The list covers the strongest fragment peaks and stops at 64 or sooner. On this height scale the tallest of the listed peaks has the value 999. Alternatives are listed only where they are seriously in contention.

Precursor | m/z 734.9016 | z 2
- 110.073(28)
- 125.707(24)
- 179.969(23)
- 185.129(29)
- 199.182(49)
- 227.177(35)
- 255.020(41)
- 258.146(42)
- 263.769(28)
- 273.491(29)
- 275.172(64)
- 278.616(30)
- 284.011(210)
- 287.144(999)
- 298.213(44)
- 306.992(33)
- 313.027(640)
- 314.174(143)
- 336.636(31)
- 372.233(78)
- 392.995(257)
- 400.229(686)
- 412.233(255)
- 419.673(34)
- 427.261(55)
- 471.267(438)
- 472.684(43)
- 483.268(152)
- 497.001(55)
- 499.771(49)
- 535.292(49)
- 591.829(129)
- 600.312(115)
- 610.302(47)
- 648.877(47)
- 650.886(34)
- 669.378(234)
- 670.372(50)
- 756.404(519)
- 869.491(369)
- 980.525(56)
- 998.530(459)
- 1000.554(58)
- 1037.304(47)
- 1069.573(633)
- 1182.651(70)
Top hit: [Acetyl]-MLLAEISSVAHQK - high, 99%
Modifications: acetylation on the N-terminus; Calculated mass: 1467.7756 Da; Bond coverage: 9 of 12; Protein match: Protein angel homolog 2 (ANGEL2, Q5VTE6); Location: 327-339; Taxon: Homo sapiens
Fragment annotation: {"imm. H": 110.073, "internal LA": 185.129, "internal LL-CO": 199.182, "internal LL": 227.177, "y2-NH3": 258.146, "y2": 275.172, "b2": 287.144, "internal LLA": 298.213, "internal LAE": 314.174, "a3": 372.233, "b3": 400.229, "y3": 412.233, "internal LLAE": 427.261, "b4": 471.267, "y4": 483.268, "y9^2": 499.771, "y10^2": 535.292, "y11^2": 591.829, "b5": 600.312, "y6": 669.378, "y7": 756.404, "y8": 869.491, "y9-H2O": 980.525, "y9": 998.530, "y10": 1069.573, "y11": 1182.651}

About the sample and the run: Sample: Homo sapiens. Method used for fragmentation: HCD.